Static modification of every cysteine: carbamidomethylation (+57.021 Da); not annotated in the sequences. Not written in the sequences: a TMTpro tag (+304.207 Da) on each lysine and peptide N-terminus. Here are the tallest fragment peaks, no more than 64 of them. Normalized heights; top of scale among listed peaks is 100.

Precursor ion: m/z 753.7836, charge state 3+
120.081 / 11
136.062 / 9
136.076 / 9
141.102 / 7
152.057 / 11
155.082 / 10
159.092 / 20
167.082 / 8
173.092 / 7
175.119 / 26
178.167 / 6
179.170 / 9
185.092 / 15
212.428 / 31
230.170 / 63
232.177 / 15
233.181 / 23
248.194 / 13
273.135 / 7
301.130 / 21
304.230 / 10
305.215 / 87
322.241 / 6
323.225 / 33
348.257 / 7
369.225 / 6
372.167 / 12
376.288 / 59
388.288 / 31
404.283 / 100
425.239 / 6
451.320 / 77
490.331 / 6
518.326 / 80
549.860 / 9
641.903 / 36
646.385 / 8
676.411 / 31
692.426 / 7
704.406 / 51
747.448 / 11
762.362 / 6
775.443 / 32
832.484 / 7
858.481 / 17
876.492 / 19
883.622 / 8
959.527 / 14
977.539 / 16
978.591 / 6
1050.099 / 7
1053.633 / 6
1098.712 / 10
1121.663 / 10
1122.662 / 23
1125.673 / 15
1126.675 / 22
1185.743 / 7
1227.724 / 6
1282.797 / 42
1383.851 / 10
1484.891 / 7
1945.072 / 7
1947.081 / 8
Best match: VNWATTPSSQKK
Conf.: 99%
Mods: only the fixed ones; Molecular formula: C83[13C]21H170N20[15N]6O28; Theoretical neutral mass: 2258.3205 Da; Mass error: +3.8 ppm; Intensity explained: 65%; Precursor neutral mass: 2258.329 Da; Order taken from the database: S9-Q10
Interpreted peaks:
  404.283 b1
  305.215 tag ion
  518.326 b2
  451.320 y1
  376.288 a1
  704.406 b3
  1282.797 y6
  641.903 y6(2+)
  775.443 b4
  676.411 a3
  301.130 int. NW
  159.092 imm W
  876.492 b5
  858.481 b5-H2O
  977.539 b6
  185.092 int. PS
  959.527 b6-H2O
  372.167 int. NWA
  747.448 a4
  155.082 int. AT-H2O
  1098.712 y4
  1383.851 y7
  549.860 y4(2+)
  883.622 y2
  167.082 int. PS-H2O
  273.135 int. NW-CO
  173.092 int. AT
  1484.891 y8
  692.426 y7(2+)
  832.484 int. PSSQK
  1185.743 y5
  490.331 a2

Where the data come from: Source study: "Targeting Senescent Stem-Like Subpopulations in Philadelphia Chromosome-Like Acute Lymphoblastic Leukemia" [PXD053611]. The specimen is from Mus musculus. Experimental condition: run type: fraction series; material: leukemia cells from xenograft; health: CRLF2-rearranged Ph-like B-cell acute lymphoblastic leukemia; treatment: ruxolitinib in vivo; extract: TiO2 phosphopeptide enrichment; mixed channels: ruxolitinib 0, 3, 7, 28, 56 days in two xenograft models; fraction: 17. Enzymatic digestion was performed using trypsin. Spectra from Q Exactive HF, fragmentation method HCD.